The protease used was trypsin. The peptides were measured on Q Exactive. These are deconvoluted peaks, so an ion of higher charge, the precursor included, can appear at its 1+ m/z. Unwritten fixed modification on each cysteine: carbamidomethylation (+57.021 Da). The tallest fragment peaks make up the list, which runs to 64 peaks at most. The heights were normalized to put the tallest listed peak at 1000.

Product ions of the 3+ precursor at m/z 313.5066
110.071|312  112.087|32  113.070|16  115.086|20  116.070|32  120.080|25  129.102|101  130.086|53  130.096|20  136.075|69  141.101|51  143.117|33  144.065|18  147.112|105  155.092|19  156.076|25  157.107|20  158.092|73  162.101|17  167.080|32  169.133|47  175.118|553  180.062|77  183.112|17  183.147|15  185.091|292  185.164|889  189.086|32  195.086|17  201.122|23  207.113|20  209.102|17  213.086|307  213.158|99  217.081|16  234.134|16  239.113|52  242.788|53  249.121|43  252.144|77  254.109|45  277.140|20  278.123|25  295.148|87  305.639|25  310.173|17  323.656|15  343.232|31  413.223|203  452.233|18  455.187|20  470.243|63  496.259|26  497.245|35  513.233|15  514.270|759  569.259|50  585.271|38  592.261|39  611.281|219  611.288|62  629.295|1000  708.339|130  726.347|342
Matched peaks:
m/z 175.118: y1
m/z 413.223: y3
m/z 207.113: y3^2+
m/z 514.270: y4
m/z 629.295: y5
m/z 726.347: y6
m/z 242.788: y6^3+
m/z 213.158: b2
m/z 157.107: y1-H2O
m/z 158.092: y1-NH3
m/z 295.148: y2-NH3
m/z 496.259: y4-H2O
m/z 497.245: y4-NH3
m/z 611.288: y5-H2O
m/z 708.339: y6-H2O
m/z 185.164: a2
m/z 185.091: int. PD-CO
m/z 189.086: int. DT-CO
m/z 213.086: int. PD
m/z 217.081: int. DT
m/z 239.113: int. TH
m/z 455.187: int. DTTH
m/z 110.071: H immonium
m/z 112.087: R-NH3 immonium
Top hit: VLPDTTHR
Posterior probability: 0.98
Could also be: none
Modified residues: none; Calculated mass: 937.4981 Da; Matched intensity: 77%; Bonds covered: 5 of 7; Observed mass: 937.498 Da; Residues the ladder does not order: V1-L2, T6-H7